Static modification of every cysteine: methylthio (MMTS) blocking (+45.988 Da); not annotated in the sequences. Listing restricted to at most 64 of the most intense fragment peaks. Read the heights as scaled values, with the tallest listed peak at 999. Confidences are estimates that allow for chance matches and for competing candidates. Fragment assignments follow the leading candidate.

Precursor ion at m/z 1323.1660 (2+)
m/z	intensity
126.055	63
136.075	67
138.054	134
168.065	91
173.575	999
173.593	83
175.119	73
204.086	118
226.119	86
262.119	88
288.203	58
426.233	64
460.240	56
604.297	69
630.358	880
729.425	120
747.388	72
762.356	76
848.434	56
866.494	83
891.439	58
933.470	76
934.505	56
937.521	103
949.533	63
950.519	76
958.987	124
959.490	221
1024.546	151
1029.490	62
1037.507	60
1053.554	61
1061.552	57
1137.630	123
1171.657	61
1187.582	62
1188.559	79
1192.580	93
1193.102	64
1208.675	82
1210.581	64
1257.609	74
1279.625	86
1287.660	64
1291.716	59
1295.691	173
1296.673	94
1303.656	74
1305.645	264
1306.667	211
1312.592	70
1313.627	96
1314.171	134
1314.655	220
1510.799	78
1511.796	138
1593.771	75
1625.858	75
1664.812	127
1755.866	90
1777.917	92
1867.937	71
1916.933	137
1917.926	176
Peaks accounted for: {"175.12": "y1", "630.36": "y6", "729.43": "y7", "866.49": "y8", "937.52": "y9", "1024.55": "y10", "1137.63": "y11", "1208.68": "y12", "1295.69": "y13", "1510.80": "y15", "1867.94": "y18", "262.12": "b2", "1916.93": "b19", "1192.58": "b24++", "747.39": "y15-NH3++", "1257.61": "y25-NH3++", "1314.17": "p-H2O++", "1314.66": "p-NH3++", "1511.80": "y15 M+1", "1917.93": "b19 M+1"}
Match: NFSSISAALEDSQSALSAHVPALSSR
Estimated probability: 99%
Molecular formula: C112H181N33O41
Theoretical neutral mass: 2644.3093 Da
Precursor mass error: +3.1 ppm
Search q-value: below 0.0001
Protein: Conserved oligomeric Golgi complex subunit 2 (Cog2, Q921L5)
Location: 537-562

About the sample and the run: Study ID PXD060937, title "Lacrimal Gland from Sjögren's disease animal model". The specimen is from Mus musculus. Recorded for this sample: material: lacrimal gland; strain: NOR/LtJ (NOD-derived); health: Sjögren's disease model (dry eye); time: 38 weeks of age; extract: urea lysate, S-Trap tryptic digest. Proteins were subjected to digestion with trypsin. The peptide ions were fragmented by HCD; the mass spectrometer was Orbitrap Fusion ETD.